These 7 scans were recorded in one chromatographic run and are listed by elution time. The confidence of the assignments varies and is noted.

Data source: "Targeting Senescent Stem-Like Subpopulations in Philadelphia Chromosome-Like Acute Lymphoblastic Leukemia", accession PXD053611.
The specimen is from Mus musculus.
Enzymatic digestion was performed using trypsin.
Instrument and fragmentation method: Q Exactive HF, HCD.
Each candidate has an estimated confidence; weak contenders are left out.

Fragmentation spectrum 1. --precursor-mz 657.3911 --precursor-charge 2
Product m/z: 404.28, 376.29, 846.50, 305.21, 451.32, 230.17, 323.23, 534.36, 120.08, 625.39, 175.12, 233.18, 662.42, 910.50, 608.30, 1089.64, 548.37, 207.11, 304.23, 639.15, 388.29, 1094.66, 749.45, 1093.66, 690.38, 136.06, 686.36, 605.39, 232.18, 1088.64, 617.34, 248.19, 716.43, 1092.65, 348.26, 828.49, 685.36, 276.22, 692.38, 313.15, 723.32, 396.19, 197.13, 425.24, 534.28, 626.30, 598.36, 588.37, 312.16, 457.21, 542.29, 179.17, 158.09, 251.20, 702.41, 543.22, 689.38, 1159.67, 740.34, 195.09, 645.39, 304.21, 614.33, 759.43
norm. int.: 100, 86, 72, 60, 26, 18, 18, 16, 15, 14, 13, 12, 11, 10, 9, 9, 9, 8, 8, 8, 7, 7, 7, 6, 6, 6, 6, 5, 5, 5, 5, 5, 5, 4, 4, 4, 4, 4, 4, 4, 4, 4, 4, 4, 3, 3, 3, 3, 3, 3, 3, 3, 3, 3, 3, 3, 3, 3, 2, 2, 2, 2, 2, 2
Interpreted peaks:
451.32  y1 +K[+304.2071]
598.36  y2 +M[+15.9949]
910.50  y6
404.28  b1 +[+304.2071]-V
588.37  b3 +PS
645.39  b4 +G
716.43  b5 +A
534.36  y2-CH4SO
605.39  y3-CH4SO
662.42  y4-CH4SO
749.45  y5-CH4SO
846.50  y6-CH4SO
376.29  a1
625.39  precursor-CH4SO²⁺
313.15  int PSGA
305.21  tag ion
Proposed sequence: [+304.2071]-VPSGAM[+15.9949]K[+304.2071] [favoured]

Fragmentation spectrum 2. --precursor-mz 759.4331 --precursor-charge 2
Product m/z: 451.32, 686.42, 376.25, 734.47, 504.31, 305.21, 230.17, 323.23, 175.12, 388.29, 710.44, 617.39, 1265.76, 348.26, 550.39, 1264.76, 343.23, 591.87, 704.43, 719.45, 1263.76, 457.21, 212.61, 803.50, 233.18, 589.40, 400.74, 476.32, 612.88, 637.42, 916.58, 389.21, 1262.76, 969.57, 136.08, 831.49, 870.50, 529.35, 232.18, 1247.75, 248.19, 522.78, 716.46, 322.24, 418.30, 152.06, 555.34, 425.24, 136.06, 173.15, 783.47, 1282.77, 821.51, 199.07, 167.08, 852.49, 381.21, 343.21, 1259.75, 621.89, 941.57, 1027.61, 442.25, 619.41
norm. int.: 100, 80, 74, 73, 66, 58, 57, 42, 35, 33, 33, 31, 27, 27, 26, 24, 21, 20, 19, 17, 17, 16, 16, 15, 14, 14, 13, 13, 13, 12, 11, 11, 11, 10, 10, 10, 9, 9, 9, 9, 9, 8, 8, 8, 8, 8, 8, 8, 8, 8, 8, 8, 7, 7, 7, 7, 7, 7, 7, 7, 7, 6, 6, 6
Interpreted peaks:
451.32  y1 +K[+304.2071]
550.39  y2 +V
637.42  y3 +S
734.47  y4 +P
376.25  b1 +[+304.2071]-A
504.31  b2 +Q
617.39  b3 +L
619.41  y3-H2O
716.46  y4-H2O
803.50  y5-H3PO4
916.58  y6-H3PO4
686.42  b4-H3PO4
783.47  b5-H3PO4
870.50  b6-H3PO4
969.57  b7-H3PO4
348.26  a1
476.32  a2
589.40  a3
710.44  precursor-H3PO4²⁺
305.21  tag ion
Proposed sequence: [+304.2071]-AQLS[+79.9663]PSVK[+304.2071] [secure]
Backbone bonds with an ion: 7 of 7
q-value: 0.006

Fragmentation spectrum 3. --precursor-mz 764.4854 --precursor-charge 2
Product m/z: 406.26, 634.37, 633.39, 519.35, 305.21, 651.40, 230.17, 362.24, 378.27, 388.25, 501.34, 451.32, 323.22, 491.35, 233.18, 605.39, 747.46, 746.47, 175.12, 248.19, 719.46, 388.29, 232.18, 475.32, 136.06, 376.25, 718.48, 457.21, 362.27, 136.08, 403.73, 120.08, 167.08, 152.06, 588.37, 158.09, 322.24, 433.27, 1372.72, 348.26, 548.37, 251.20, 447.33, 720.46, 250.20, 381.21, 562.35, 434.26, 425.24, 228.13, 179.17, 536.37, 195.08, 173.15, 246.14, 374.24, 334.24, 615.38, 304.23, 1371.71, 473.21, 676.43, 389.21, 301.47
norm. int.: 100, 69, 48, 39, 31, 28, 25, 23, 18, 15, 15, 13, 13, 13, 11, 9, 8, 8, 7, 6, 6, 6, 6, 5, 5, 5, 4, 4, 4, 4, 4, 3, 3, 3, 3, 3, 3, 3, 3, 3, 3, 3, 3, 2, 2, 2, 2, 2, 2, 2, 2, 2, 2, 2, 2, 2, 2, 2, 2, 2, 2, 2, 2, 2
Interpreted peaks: -
Proposed sequence: unassigned

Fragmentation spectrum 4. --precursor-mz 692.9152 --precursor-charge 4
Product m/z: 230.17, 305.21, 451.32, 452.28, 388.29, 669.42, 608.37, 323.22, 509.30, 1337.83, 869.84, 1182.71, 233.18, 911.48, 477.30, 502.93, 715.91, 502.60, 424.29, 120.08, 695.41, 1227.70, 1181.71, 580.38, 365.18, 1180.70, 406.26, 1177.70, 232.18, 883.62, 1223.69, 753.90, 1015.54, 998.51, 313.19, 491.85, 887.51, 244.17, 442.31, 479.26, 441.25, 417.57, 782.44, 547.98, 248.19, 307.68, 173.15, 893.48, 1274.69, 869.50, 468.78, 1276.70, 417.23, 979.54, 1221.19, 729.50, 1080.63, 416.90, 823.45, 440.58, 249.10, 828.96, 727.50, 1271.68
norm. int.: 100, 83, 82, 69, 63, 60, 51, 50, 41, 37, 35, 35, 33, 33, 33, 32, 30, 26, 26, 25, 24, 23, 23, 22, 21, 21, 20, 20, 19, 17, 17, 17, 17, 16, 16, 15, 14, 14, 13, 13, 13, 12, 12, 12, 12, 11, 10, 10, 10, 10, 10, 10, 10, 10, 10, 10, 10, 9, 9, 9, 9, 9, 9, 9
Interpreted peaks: -
Proposed sequence: none found

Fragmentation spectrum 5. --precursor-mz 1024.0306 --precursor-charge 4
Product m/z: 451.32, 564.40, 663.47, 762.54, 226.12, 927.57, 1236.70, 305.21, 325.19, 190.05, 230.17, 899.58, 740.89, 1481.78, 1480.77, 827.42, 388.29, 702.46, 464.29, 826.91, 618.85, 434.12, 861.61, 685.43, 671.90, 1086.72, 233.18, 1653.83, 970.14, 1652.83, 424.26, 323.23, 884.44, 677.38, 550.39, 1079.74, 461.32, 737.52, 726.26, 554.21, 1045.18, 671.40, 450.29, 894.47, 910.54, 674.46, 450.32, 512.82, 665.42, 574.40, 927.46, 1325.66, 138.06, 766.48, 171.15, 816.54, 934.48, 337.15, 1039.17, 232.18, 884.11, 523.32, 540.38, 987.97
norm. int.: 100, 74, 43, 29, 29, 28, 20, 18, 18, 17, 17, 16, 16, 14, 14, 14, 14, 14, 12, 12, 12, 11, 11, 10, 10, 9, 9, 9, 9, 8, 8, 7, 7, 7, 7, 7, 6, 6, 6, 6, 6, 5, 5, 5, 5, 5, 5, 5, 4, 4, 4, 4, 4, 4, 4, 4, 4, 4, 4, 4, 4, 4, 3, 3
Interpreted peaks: -
Proposed sequence: unassigned

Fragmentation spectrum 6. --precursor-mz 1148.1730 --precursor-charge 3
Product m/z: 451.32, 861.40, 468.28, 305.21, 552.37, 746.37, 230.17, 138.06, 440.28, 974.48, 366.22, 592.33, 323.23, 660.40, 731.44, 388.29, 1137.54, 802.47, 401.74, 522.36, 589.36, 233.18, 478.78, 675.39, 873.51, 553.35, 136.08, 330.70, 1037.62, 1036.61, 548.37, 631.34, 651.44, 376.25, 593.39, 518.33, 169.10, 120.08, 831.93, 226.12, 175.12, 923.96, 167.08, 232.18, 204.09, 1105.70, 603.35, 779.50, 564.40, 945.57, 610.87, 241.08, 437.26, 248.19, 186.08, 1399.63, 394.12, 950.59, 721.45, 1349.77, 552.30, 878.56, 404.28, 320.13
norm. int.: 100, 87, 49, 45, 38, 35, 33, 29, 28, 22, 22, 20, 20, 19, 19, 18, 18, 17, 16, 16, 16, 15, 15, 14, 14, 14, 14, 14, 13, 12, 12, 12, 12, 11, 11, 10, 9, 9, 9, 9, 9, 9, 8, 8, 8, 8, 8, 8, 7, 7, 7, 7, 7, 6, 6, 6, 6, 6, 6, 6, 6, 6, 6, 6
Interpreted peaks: -
Proposed sequence: none found

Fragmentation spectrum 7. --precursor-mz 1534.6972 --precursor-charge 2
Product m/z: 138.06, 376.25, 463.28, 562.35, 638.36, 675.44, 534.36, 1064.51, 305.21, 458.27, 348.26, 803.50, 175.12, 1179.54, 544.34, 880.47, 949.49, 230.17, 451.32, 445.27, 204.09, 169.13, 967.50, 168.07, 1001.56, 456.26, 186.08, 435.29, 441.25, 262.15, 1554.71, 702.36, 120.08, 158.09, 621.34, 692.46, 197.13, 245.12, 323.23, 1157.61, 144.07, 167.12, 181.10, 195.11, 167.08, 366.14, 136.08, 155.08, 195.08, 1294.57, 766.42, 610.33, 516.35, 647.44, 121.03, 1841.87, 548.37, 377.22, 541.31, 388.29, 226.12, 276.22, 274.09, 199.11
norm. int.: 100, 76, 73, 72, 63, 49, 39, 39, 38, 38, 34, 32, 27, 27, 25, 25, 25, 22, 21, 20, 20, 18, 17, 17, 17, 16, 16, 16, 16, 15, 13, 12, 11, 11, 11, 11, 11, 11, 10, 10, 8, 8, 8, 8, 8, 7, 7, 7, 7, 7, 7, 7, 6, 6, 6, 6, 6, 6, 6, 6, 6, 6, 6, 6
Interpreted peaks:
175.12  y1 +R
262.15  y2 +S
458.27  y4 +PV
702.36  y6 +PM[+15.9949]
376.25  b1 +[+304.2071]-A
463.28  b2 +S
562.35  b3 +V
675.44  b4 +L
803.50  b5 +Q
158.09  y1-NH3
245.12  y2-NH3
441.25  y4-NH3
541.31  y5-CH4SO
638.36  y6-CH4SO
766.42  y7-CH4SO
880.47  y8-CH4SO
967.50  y9-CH4SO
1294.57  y22-H2O²⁺
445.27  b2-H2O
544.34  b3-H2O
1001.56  b7-CH4SO
348.26  a1
435.29  a2
534.36  a3
647.44  a4
169.13  int PV-CO
197.13  int PV
226.12  int QP
120.08  Imm-F
305.21  tag ion
Proposed sequence: [+304.2071]-ASVLQM[+15.9949]DS[+79.9663]SIFLDDDSNQPM[+15.9949]PVSR [uncertain]; or [+304.2071]-ASVLQM[+15.9949]DSS[+79.9663]IFLDDDSNQPM[+15.9949]PVSR [outside chance]; or [+304.2071]-ASVLQM[+15.9949]DSSIFLDDDS[+79.9663]NQPM[+15.9949]PVSR [outside chance]
Localization is not certain.